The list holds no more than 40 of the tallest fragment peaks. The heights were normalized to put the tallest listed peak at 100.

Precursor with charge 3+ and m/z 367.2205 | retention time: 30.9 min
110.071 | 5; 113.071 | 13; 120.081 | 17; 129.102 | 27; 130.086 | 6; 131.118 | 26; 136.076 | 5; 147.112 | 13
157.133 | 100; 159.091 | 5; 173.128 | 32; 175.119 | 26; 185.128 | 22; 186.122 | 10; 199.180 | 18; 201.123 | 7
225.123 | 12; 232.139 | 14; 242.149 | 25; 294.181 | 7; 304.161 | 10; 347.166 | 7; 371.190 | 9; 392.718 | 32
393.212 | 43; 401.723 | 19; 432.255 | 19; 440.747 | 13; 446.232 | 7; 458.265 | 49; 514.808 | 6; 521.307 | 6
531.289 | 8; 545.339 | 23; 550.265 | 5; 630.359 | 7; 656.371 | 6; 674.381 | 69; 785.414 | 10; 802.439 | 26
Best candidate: ALLQEIKER
Estimated confidence: very strong
PTMs: none; Formula: C48H86N14O15; Monoisotopic mass: 1098.6397 Da; Share of listed intensity explained: 65%; Source protein: Serine/threonine kinase-like domain-containing protein STKLD1 (STKLD1, Q8NE28); Position in protein: 638-646; Taxon: Homo sapiens; Precursor neutral mass: 1098.640 Da
Interpreted peaks: [(157.133, "a2"), (674.381, "y5"), (458.265, "y7(2+)"), (393.212, "y6-NH3(2+)"), (392.718, "y6-H2O(2+)"), (175.119, "y1"), (802.439, "y6"), (242.149, "internal LQ"), (545.339, "y4"), (185.128, "b2"), (401.723, "y6(2+)"), (432.255, "y3"), (304.161, "y2"), (785.414, "y6-NH3"), (371.190, "internal LQE"), (514.808, "y8(2+)"), (656.371, "y5-H2O")]

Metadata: Sample origin: Homo sapiens. Digestion protease: trypsin. Fragmentation = HCD.